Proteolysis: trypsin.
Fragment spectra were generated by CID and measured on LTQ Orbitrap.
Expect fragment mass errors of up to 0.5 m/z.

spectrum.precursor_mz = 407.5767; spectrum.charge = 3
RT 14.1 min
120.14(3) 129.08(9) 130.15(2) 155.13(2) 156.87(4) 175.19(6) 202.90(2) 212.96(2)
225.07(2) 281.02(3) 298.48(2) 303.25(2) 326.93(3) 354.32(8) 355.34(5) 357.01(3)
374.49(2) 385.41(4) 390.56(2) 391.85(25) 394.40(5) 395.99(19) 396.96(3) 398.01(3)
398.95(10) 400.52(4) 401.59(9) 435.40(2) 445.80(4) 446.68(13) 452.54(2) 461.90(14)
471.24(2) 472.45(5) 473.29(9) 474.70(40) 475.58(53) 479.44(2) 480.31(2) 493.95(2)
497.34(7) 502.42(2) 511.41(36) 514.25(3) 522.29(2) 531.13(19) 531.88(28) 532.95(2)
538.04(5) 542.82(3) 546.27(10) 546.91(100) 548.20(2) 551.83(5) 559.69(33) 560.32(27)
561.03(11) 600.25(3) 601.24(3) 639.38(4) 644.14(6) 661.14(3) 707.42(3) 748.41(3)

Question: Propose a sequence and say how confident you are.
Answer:
#1 KAVTNFSGIKR 99%

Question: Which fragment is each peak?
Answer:
Imm-F 120.14
y1 175.19
y2 303.25
y6++ 354.32
precursor-H2O+++ 401.59
y8++ 461.90
y4 473.29
y9++ 511.41
b5 514.25
y10++ 546.91
y5 560.32
y6 707.42
b7 748.41